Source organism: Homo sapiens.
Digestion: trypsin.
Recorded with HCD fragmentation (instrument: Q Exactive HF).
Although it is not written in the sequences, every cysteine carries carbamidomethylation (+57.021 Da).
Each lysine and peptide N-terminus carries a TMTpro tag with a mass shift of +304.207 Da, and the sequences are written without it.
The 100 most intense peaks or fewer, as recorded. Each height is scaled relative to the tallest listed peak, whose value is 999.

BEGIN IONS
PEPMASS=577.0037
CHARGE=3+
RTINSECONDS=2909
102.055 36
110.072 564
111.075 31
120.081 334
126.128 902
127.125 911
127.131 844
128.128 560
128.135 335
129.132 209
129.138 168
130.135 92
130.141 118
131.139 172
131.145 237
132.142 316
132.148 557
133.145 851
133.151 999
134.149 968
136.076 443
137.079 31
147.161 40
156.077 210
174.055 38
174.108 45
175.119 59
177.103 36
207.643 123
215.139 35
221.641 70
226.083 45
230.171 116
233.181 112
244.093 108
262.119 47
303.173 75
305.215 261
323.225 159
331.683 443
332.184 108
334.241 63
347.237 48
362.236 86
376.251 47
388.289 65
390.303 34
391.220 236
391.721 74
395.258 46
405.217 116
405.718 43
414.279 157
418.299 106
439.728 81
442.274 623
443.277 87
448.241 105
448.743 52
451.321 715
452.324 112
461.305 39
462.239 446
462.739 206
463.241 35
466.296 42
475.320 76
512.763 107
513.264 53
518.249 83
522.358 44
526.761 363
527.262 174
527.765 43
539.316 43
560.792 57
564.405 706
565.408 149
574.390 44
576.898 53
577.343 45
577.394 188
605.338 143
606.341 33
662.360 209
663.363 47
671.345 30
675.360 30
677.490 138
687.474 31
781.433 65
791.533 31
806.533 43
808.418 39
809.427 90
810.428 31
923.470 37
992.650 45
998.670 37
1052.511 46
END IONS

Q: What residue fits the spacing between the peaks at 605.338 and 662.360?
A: For a gap of 57.022, the match is glycine (G), with residue mass 57.021.

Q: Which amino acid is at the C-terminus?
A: Lysine [K].

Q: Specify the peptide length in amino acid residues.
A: It has 9 residues.

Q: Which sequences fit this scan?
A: HYGFNEILK (0.99)

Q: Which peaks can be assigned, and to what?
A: y1 451.321, y2 564.405, y3 677.490, y4 806.533, b1 442.274, b1++ 221.641, b2 605.338, b2++ 303.173, b3 662.360, b3++ 331.683, b4 809.427, b4++ 405.217, b5 923.470, b5++ 462.239, b6 1052.511, b6++ 526.761, y4-NH3++ 395.258, b6-NH3++ 518.249, a1 414.279, a4 781.433, int. NE-H2O 226.083, int. NE 244.093, int. FN 262.119, immonium E 102.055, immonium H 110.072, immonium F 120.081, immonium Y 136.076, intact tag 305.215, reporter 126.128, reporter 127.125, reporter 127.131, reporter 128.128, reporter 128.135, reporter 129.132, reporter 129.138, reporter 130.135, reporter 130.141, reporter 131.139, reporter 131.145, reporter 132.142, reporter 132.148, reporter 133.145, reporter 133.151, reporter 134.149, immonium H 13C 111.075, immonium Y 13C 137.079, b3++ 13C 332.184, b4++ 13C 405.718, b1 13C 443.277, y1 13C 452.324, b5++ 13C 462.739, b5++ 13C2 463.241, b6++ 13C 527.262, b6++ 13C2 527.765, y2 13C 565.408, b2 13C 606.341, b3 13C 663.363, b4 13C 810.428

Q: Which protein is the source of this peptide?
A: TBC1 domain family member 15 (TBC1D15, Q8TC07), residues 581 to 589.

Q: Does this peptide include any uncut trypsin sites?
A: No, none.